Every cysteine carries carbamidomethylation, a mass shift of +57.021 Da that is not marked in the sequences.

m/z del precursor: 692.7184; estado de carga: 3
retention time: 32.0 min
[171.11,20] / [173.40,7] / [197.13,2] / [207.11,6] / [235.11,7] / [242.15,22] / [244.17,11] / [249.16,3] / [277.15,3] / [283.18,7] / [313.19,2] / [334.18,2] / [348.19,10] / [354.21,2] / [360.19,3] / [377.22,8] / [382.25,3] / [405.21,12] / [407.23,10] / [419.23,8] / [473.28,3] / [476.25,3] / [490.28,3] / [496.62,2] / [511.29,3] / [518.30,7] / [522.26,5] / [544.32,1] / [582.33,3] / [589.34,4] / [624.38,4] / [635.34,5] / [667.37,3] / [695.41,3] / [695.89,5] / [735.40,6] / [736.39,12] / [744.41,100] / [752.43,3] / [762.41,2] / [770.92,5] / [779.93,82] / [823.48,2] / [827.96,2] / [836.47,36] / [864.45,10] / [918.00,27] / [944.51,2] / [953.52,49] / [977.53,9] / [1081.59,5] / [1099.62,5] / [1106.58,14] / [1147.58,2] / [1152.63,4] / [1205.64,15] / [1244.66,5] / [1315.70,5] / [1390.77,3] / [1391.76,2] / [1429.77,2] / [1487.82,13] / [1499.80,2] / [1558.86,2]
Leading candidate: AVAYIAPGKVEIQTIDYPK - high
PTMs: none
Elemental formula: C97H154N22O28
Error: +1.5 ppm
Source protein: Glutathione-independent formaldehyde dehydrogenase (fdhA, A0A0D8FW21)
Residues: 6-24
Species: Ferrimicrobium acidiphilum
Observed mass: 2075.133 Da
Stretches of unproven order: A1-V2, P18-K19
Ions assigned:
* 171.11 = b2
* 207.11 = internal-AY-CO
* 235.11 = internal-AY
* 242.15 = b3
* 244.17 = y2
* 249.16 = internal-YI-CO
* 277.15 = internal-YI
* 283.18 = internal-PGK
* 334.18 = internal-VAY
* 348.19 = internal-AYI
* 354.21 = internal-APGK
* 377.22 = a4
* 382.25 = internal-PGKV
* 405.21 = b4
* 407.23 = y3
* 419.23 = internal-AYIA
* 511.29 = internal-PGKVE
* 518.30 = b5
* 522.26 = y4
* 589.34 = b6
* 624.38 = internal-PGKVEI
* 635.34 = y5
* 667.37 = y11^2
* 695.89 = y12^2
* 735.40 = y13-H2O^2
* 736.39 = y6
* 744.41 = y13^2
* 770.92 = y14-H2O^2
* 779.93 = y14^2
* 827.96 = y15-NH3^2
* 836.47 = y15^2
* 864.45 = y7
* 918.00 = y16^2
* 944.51 = y17-H2O^2
* 953.52 = y17^2
* 977.53 = y8
* 1099.62 = b11
* 1106.58 = y9
* 1205.64 = y10
* 1390.77 = y12
* 1487.82 = y13
* 1558.86 = y14

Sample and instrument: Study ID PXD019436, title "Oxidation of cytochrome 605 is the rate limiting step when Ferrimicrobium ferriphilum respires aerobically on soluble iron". Sample source (organism): Ferrimicrobium acidiphilum DSM 19497. Conditions of this sample: run type: fraction series; strain: DSM 19497; material: cells; fraction: basic reverse phase fraction 11. The sample was digested using trypsin. Acquired on Orbitrap Fusion with HCD.